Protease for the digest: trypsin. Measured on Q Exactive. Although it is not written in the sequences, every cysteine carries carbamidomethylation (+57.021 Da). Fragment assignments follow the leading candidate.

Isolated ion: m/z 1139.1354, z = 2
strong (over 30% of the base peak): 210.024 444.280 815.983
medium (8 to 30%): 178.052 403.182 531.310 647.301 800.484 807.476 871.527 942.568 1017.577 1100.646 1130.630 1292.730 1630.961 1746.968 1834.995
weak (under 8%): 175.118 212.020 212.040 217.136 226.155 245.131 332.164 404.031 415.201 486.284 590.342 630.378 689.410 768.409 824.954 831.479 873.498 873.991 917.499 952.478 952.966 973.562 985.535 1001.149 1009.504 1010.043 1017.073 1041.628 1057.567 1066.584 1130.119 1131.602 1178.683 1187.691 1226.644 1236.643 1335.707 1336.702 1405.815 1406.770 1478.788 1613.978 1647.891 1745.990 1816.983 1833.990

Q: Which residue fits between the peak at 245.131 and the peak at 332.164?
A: The difference is 87.033, which corresponds to serine (S), residue mass 87.032.

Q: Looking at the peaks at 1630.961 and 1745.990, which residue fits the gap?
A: The residue mass of aspartate (D) is 115.027, which matches the gap of 115.029.

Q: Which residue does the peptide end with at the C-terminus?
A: Lysine [K].

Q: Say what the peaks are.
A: [(444.280, "y4"), (531.310, "y5"), (630.378, "y6"), (800.484, "y8"), (871.527, "y9"), (942.568, "y10"), (1041.628, "y11"), (1178.683, "y12"), (1292.730, "y13"), (1405.815, "y14"), (1630.961, "y16"), (815.983, "y16^2"), (1745.990, "y17"), (873.498, "y17^2"), (973.562, "y19^2"), (1017.073, "y20^2"), (245.131, "b2"), (332.164, "b3"), (647.301, "b6"), (985.535, "b9"), (1236.643, "b11"), (1335.707, "b12"), (1647.891, "b16"), (1746.968, "b17"), (873.991, "b17^2"), (1833.990, "b18"), (917.499, "b18^2"), (807.476, "y16-17^2"), (415.201, "b4-18"), (1816.983, "b18-17"), (1057.567, "b21-17^2"), (217.136, "a2"), (1130.119, "precursor-18^2"), (1130.630, "precursor-17^2"), (226.155, "internal-PK"), (403.182, "internal-STVD"), (590.342, "internal-PKLNH"), (689.410, "internal-PKLNHV"), (1017.577, "y20^2 13C"), (1336.702, "b12 13C"), (1834.995, "b18 13C")]

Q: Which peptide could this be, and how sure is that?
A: LMSTVDPKLNHVAAGLVSPSLK
Confidence: 99%

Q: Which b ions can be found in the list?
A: b2, b3, b6, b9, b11, b12, b16, b17 and b18.